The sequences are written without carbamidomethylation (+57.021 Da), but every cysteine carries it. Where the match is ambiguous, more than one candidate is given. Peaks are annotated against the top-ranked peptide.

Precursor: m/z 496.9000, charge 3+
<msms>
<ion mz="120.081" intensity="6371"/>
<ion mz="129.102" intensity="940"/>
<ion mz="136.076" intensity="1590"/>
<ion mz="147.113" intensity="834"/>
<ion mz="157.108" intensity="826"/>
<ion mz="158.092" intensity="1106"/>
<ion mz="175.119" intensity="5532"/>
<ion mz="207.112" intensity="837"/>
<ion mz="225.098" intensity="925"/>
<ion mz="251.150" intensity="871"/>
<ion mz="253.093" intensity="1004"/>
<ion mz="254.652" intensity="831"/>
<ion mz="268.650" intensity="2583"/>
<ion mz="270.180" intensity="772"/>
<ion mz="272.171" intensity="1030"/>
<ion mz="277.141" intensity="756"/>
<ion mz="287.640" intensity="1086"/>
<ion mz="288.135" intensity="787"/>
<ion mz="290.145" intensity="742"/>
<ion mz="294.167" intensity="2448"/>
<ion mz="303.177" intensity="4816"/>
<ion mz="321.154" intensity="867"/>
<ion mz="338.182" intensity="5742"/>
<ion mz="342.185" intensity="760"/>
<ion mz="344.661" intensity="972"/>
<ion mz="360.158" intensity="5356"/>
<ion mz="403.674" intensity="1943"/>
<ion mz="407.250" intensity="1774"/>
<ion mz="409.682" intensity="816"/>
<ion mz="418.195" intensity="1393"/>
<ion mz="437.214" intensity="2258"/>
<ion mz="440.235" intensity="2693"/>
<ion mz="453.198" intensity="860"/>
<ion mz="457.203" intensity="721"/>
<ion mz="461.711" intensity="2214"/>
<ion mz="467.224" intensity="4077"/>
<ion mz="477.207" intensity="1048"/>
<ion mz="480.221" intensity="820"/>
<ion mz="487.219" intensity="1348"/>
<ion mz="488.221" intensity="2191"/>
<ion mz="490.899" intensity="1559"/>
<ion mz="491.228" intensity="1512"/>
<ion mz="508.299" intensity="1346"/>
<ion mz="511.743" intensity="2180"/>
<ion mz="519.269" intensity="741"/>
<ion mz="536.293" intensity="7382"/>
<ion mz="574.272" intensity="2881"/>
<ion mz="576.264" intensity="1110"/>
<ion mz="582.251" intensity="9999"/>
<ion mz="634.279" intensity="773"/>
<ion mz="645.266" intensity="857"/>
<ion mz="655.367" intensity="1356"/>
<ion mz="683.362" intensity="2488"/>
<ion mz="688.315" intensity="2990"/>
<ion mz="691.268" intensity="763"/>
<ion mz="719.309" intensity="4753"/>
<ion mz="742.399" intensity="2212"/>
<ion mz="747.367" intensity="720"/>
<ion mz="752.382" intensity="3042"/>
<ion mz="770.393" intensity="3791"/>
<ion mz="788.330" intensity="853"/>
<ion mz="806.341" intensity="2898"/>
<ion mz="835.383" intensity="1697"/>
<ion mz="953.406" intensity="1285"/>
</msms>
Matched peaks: 175.119: y_1 | 338.182: y_2 | 467.224: y_3 | 582.251: y_4 | 719.309: y_5 | 360.158: y_5^2+ | 806.341: y_6 | 403.674: y_6^2+ | 953.406: y_7 | 477.207: y_7^2+ | 294.167: b_2 | 407.250: b_3 | 536.293: b_4 | 268.650: b_4^2+ | 683.362: b_5 | 342.185: b_5^2+ | 770.393: b_6 | 511.743: b_8^2+ | 576.264: b_9^2+ | 157.108: y_1-H2O | 158.092: y_1-NH3 | 321.154: y_2-NH3 | 788.330: y_6-H2O | 277.141: b_2-NH3 | 519.269: b_4-NH3 | 752.382: b_6-H2O | 508.299: a_4 | 655.367: a_5 | 742.399: a_6 | 490.899: parent-H2O^3+ | 491.228: parent-NH3^3+ | 225.098: internal-SH | 251.150: internal-HL | 253.093: internal-HD | 120.081: immonium F | 136.076: immonium Y
Ranking:
1. RHLEFSHDQ[Deamidated]YR	0.99
Molecular formula: C65H93N21O20 | Calculated monoisotopic mass: 1487.6906 Da | Explained intensity: 70% | Taxon: Homo sapiens | Neutral mass: 1487.678 Da | Residues whose order the peaks leave open: R1-H2

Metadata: The sample was prepared from Homo sapiens. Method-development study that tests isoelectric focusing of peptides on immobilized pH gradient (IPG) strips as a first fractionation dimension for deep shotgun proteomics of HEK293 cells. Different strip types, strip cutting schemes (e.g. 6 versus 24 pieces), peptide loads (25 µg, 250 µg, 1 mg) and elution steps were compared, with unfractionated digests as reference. Recorded for this sample: run type: fraction series; strain: HEK293; material: cells; dose: 250 µg peptide; fraction: 06. Enzyme: trypsin. Frag. method: HCD.